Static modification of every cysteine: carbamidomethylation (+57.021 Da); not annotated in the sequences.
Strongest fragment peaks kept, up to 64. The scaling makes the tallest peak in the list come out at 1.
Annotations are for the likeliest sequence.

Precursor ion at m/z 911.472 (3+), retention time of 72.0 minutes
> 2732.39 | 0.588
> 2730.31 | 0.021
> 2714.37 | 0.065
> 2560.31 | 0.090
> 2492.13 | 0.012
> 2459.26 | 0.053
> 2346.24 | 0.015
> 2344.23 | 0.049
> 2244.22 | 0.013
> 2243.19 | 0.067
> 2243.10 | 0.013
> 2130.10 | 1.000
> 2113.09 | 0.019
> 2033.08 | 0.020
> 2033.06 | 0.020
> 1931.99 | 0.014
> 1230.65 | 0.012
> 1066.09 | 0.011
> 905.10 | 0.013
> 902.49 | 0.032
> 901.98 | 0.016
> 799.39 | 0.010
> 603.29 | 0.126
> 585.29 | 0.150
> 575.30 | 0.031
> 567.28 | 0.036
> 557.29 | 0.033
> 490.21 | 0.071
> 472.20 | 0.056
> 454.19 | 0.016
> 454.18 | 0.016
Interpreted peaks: [(472.20, "b5-H2O"), (490.21, "b5"), (575.30, "a6"), (585.29, "b6-H2O"), (603.29, "b6"), (799.39, "y6"), (901.98, "y15^2"), (902.49, "y15^2 iso1"), (1931.99, "y16"), (2033.06, "y17"), (2113.09, "y18-NH3"), (2130.10, "y18"), (2243.19, "y19"), (2344.23, "y20"), (2459.26, "y21"), (2560.31, "y22"), (2732.39, "precursor")]
Plausible peptides:
1. TATDTIPTEPARPQLVEILCHVDR	0.90
Elemental formula: C117H194N34O39S
Theoretical neutral mass: 2731.3963 Da
Bond coverage: 9 of 23
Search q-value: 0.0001
From protein: Zona pellucida glycoprotein 3c (zp3c, A0A8C9XZZ0)
Location: 109-132

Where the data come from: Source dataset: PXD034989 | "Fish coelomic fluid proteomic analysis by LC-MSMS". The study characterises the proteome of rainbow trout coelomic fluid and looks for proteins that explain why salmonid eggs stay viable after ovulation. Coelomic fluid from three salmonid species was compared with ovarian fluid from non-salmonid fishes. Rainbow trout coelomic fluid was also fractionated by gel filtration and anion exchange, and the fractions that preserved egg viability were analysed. The protease here was trypsin. Run on timsTOF Pro.